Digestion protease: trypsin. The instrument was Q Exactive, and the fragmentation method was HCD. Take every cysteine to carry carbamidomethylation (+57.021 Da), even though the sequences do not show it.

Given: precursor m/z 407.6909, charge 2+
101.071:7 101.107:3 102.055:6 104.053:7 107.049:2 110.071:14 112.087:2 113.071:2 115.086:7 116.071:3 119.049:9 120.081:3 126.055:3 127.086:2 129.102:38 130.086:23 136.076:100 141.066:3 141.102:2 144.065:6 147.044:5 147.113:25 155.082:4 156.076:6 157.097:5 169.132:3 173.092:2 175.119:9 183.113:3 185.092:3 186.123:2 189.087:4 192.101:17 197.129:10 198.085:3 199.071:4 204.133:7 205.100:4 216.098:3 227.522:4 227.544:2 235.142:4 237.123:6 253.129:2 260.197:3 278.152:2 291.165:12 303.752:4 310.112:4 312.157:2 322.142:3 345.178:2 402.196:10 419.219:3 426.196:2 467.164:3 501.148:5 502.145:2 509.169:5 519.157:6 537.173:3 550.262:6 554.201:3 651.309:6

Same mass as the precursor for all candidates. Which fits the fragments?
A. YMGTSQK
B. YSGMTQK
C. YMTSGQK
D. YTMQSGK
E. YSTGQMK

D, sequence YTMQSGK.

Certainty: 0.99
Marked peaks: 101.071 is immonium Q | 101.107 is immonium K | 104.053 is immonium M | 129.102 is y(1)-H2O | 130.086 is y(1)-NH3 | 136.076 is immonium Y | 147.113 is y(1) | 186.123 is y(2)-H2O | 198.085 is internal QS-H2O | 204.133 is y(2) | 216.098 is internal QS | 237.123 is a(2) | 291.165 is y(3) | 402.196 is y(4)-NH3 | 419.219 is y(4) | 550.262 is y(5) | 651.309 is y(6)